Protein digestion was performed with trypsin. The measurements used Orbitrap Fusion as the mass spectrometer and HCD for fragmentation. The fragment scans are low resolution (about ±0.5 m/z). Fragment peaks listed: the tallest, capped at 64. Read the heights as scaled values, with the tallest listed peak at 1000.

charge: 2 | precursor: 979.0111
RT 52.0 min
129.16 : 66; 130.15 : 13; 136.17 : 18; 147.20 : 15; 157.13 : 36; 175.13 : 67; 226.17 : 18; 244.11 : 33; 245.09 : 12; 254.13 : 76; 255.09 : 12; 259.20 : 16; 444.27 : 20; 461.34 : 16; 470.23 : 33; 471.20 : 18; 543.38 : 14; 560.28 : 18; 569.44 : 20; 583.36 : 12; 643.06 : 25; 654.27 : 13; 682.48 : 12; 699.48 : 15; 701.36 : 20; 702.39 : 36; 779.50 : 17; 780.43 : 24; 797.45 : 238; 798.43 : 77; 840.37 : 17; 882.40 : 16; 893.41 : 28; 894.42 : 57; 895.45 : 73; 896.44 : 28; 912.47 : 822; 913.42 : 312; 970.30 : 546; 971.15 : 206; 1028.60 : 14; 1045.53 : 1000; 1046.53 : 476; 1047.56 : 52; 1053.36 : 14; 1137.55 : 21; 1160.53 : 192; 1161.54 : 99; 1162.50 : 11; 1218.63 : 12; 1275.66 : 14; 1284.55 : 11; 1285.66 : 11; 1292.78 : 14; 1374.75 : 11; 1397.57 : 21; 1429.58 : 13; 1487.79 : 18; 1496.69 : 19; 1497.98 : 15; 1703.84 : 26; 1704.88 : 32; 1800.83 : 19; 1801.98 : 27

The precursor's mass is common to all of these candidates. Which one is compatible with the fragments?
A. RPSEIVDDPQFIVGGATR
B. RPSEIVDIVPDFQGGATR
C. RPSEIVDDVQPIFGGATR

Answer: A

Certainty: secure
Marked peaks: y1 +R (175.13), y6 (560.28), y10 (1045.53), y11 +D (1160.53), y16 (1703.84), b2 +RP (254.13), b4 +SE (470.23), b7 +IVD (797.45), b8 +D (912.47), b10 +PQ (1137.55), b10++ (569.44), b12 +FI (1397.57), y1-H2O (157.13), b7-NH3 (780.43), b8-H2O (894.42), b8-NH3 (895.45), a1 (129.16), a2 (226.17), p-H2O++ (970.30), b7 isotope (798.43), b8-NH3 isotope (896.44), b8 isotope (913.42), y10 isotope (1046.53), y11 isotope (1161.54), y16 isotope (1704.88)